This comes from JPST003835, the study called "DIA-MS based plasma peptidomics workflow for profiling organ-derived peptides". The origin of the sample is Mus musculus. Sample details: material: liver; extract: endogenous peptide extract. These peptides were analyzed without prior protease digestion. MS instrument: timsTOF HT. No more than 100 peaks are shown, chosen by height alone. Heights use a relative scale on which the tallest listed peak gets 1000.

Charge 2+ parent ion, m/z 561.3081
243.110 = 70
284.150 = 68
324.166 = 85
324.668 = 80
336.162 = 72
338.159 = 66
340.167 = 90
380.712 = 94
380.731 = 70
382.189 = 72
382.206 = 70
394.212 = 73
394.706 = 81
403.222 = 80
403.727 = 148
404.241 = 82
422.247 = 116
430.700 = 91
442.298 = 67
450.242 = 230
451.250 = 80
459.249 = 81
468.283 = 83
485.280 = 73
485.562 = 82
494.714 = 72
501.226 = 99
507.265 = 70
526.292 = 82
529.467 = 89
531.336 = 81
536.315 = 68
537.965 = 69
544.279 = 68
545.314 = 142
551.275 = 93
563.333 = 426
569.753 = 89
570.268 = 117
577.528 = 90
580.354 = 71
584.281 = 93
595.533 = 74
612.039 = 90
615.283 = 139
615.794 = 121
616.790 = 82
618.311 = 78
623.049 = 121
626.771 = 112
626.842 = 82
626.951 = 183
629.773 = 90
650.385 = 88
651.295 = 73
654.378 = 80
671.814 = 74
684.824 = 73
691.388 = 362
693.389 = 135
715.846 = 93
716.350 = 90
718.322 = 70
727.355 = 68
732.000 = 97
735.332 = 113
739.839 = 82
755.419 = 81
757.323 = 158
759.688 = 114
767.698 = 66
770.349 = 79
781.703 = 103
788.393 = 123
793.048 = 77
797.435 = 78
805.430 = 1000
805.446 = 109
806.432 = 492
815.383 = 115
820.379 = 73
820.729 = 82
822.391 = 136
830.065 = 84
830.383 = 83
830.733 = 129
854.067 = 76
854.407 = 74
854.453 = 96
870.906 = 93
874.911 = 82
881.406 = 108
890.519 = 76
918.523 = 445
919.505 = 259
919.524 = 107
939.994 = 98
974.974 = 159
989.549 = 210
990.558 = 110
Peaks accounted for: 450.242 [b4], 563.333 [b5], 691.388 [b6], 805.430 [b8], 403.222 [b8^2], 918.523 [b9], 989.549 [b10], 545.314 [b5-H2O], 788.393 [b8-NH3], 394.212 [b8-H2O^2], 394.706 [b8-NH3^2], 890.519 [a9], 243.110 [int QGG], 806.432 [b8 isotope], 919.524 [b9 isotope], 990.558 [b10 isotope]
Sequence: AHQLIQGGLAN 0.99
Molecular formula: C48H80N16O15
Precursor mass error: +2.4 ppm
Matched intensity: 34%
Cleavages seen: 6 of 10
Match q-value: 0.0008
Precursor neutral mass: 1120.602 Da
Residues whose order the peaks leave open: A1-L4